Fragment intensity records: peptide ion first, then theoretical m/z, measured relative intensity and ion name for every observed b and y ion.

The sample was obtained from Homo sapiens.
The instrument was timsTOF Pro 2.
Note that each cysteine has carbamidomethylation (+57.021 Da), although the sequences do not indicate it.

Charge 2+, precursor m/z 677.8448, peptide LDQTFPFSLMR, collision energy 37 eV
306.159 321 y2
458.225 264 b4
506.276 568 y4
605.293 251 b5
750.397 999 y6
897.465 537 y7
998.513 273 y8
1126.571 290 y9
1241.598 198 y10

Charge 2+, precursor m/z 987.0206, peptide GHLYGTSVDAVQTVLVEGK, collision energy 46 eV
308.172 840 b3
333.177 848 y3
432.245 999 y4
471.235 563 b4
528.257 484 b5
545.329 571 y5
629.304 428 b6
644.398 571 y6
716.336 166 b7
745.445 507 y7
815.405 396 b8
873.504 214 y8
930.432 357 b9
972.572 428 y9
1001.469 159 b10
1043.609 412 y10
1100.537 357 b11
1228.596 476 b12
1257.705 214 y12
1329.643 507 b13
1344.737 333 y13
1445.785 516 y14
1502.806 428 y15
1640.864 143 b16

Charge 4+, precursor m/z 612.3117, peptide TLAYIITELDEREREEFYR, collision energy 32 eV
485.251 708 y3
657.315 771 y9(2+)
771.371 999 y11(2+)
835.892 708 y12(2+)
942.958 936 y14(2+)
1028.480 696 y7

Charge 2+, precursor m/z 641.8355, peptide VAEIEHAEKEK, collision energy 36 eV
300.155 637 b3
413.239 417 b4
533.293 362 y4
542.282 551 b5
604.330 535 y5
679.341 425 b6
741.389 629 y6
750.378 527 b7
870.432 999 y7
879.421 378 b8
983.516 818 y8
1007.516 79 b9
1112.558 417 y9
1136.558 590 b10
1183.595 425 y10